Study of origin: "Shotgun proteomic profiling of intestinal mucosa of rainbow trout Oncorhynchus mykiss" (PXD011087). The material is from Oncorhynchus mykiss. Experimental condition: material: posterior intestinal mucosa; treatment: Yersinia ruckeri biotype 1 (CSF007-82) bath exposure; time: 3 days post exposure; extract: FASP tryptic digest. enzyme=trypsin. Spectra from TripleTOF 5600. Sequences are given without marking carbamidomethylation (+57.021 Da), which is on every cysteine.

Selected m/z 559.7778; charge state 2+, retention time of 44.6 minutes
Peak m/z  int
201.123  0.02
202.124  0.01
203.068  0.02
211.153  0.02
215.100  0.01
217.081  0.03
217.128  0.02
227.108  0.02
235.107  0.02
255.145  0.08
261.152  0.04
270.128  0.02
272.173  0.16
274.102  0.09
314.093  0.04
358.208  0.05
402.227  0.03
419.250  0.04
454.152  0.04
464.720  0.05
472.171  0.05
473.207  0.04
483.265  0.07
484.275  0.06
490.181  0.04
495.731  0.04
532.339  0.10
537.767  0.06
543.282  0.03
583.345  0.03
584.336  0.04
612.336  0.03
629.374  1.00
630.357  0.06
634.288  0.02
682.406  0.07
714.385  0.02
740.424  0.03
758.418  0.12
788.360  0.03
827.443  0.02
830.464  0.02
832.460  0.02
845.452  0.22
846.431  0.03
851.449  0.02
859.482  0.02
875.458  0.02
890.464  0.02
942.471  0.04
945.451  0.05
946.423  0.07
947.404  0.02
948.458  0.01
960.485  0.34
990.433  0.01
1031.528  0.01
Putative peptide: SADSEPLFPR
Match confidence: secure
Modifications: none
Formula: C49H75N13O17
Precursor mass error: +0.6 ppm
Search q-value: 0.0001
Neutral mass: 1117.541 Da
Order not shown by the fragments: P6-F8, P9-R10
Fragment annotation:
203.068  internal-DS
217.081  internal-SE
255.145  y2-NH3
272.173  y2
274.102  b3
472.171  b5-H2O
490.181  b5
629.374  y5
758.418  y6
827.443  y7-H2O
845.452  y7
942.471  y8-H2O
960.485  y8
1031.528  y9